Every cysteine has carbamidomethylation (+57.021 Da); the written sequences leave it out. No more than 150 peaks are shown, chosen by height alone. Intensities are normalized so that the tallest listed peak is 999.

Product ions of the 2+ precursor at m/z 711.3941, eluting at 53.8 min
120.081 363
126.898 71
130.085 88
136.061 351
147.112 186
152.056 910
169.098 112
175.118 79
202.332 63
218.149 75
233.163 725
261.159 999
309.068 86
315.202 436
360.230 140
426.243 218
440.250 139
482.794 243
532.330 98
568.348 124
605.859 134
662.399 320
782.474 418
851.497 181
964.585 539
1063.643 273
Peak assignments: F immonium at 120.081, y1-NH3 at 130.085, y1 at 147.112, internal-PA at 169.098, y2 at 218.149, a2 at 233.163, b2 at 261.159, y3 at 315.202, b3 at 360.230, y9-H3PO4²⁺ at 482.794, y10-H3PO4²⁺ at 532.330, y11-H3PO4²⁺ at 605.859, p-H3PO4²⁺ at 662.399, y7 at 782.474, y8-H3PO4 at 851.497, y9-H3PO4 at 964.585, y10-H3PO4 at 1063.643
Shortlist:
1. LFVLS[Phospho]PIKEPAK (confidence 99%)
Mods: phosphorylation on S5
Theoretical neutral mass: 1420.7731 Da
Matched intensity: 72%
Cleavages seen: 6 of 11
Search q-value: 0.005
Source protein: Synaptopodin (SYNPO, Q8N3V7)
Protein positions: 815-826
Observed mass: 1420.774 Da
Cleavage: one end was not made by the enzyme

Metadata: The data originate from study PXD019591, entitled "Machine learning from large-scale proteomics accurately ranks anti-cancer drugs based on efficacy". The analysed material came from Homo sapiens. Experimental condition: material: cancer cell line. The protease used was trypsin. Note that the instrument was Q Exactive Plus.